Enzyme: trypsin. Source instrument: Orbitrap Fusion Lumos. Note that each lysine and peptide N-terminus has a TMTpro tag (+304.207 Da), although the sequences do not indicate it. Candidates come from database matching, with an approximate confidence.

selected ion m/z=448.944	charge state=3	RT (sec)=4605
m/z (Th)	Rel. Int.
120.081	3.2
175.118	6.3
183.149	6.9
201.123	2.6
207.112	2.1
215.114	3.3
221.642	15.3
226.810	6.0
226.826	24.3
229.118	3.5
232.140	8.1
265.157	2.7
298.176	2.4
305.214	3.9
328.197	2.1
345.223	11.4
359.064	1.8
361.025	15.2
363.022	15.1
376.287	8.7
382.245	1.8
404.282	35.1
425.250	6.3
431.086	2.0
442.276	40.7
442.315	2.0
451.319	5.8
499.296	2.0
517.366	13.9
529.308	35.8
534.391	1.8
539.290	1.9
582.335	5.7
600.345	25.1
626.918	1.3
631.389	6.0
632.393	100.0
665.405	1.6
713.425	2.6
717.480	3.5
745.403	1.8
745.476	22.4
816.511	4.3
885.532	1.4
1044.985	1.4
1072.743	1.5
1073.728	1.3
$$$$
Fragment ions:
175.12,y1
201.12,int. LD-CO
215.11,y2-NH3
221.64,y4++
229.12,int. LD
232.14,y2
265.16,y5++
298.18,int. SPI
305.21,tag ion
328.20,y3-NH3
345.22,y3
376.29,a1
404.28,b1
425.25,y4-NH3
442.28,y4
517.37,b2
529.31,y5
582.34,y6-H2O
600.35,y6
632.39,b3
713.43,y7
717.48,a4
745.48,b4
816.51,b5
885.53,b6-H2O
Candidate sequences: {"VLDLASPIGR": "almost certain"}
Elemental formula: C54[13C]7H106N14[15N]2O17; Monoisotopic mass: 1343.8097 Da; Intensity explained: 77%; Bonds covered: 9 of 9; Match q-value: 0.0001; Residues the ladder does not order: none